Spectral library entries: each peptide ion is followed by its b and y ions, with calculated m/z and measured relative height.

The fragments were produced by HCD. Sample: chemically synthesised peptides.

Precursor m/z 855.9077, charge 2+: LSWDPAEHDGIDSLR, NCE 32
175.119 7 y1
201.123 7 b2
288.203 1 y2
375.235 20 y3
456.730 6 y8 2+
490.262 5 y4
502.230 9 b4
521.252 5 y9 2+
556.770 6 y10 2+
603.346 1 y5
605.297 100 y11 2+
660.367 26 y6
662.810 14 y12 2+
670.320 1 b6
755.850 8 y13 2+
775.394 15 y7
799.362 13 b7
912.453 24 y8
936.421 1 b8
1041.496 9 y9
1051.448 2 b9
1112.533 7 y10
1209.586 45 y11
1324.613 7 y12
1336.580 2 b12
1510.692 2 y13

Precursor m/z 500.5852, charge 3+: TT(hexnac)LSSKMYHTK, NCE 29
147.113 25 y1
248.160 57 y2
385.219 32 y3
404.213 5 y6 2+
447.729 13 y7 2+
491.245 40 y8 2+
547.787 100 y9 2+
548.283 80 y4
679.323 29 y5
807.418 23 y6
894.450 46 y7
981.482 90 y8
1094.566 51 y9

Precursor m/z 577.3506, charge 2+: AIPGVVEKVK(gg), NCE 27
185.128 2 b2
261.156 2 y1
485.290 100 y8 2+
488.319 2 y3
617.362 4 y4
716.430 8 y5
815.499 2 y6
872.520 4 y7
969.573 7 y8

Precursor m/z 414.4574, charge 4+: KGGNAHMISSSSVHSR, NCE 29
175.119 13 y1
200.109 47 y3 2+
249.643 9 y4 2+
262.151 42 y2
283.146 20 b6 2+
293.159 10 y5 2+
336.675 15 y6 2+
348.666 12 b7 2+
357.188 1 b4
380.191 12 y7 2+
399.210 100 y3
405.208 10 b8 2+
409.868 6 y11 3+
423.707 23 y8 2+
428.225 14 b5
433.547 2 y12 3+
448.724 8 b9 2+
480.249 9 y9 2+
490.569 3 y14 3+
492.240 7 b10 2+
498.278 23 y4
509.576 24 y15 3+
535.756 3 b11 2+
545.769 5 y10 2+
565.284 24 b6
585.310 30 y5
614.299 6 y11 2+
672.342 24 y6
696.325 7 b7
697.336 3 b14 2+
759.374 24 y7
809.409 2 b8
846.406 49 y8
959.490 6 y9

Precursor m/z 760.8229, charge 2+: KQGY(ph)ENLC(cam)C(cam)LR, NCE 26
175.119 17 y1
257.161 22 b2
288.203 7 y2
314.182 2 b3
448.234 20 y3
557.212 8 b4
608.264 35 y4
686.255 9 b5
696.775 70 y10 2+
721.348 36 y5
800.297 6 b6
835.391 21 y6
913.382 11 b7
964.434 16 y7
1073.412 8 b8
1207.464 10 y8
1233.443 2 b9
1264.485 100 y9
1346.527 5 b10

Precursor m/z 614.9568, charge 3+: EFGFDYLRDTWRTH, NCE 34
156.077 16 y1
257.124 5 y2
277.118 3 b2
350.680 3 y5 2+
413.226 2 y3
486.244 6 y7 2+
542.786 14 y8 2+
599.305 5 y4
624.318 57 y9 2+
681.831 82 y10 2+
700.353 9 y5
755.365 19 y11 2+
783.876 100 y12 2+
815.379 6 y6
857.410 9 y13 2+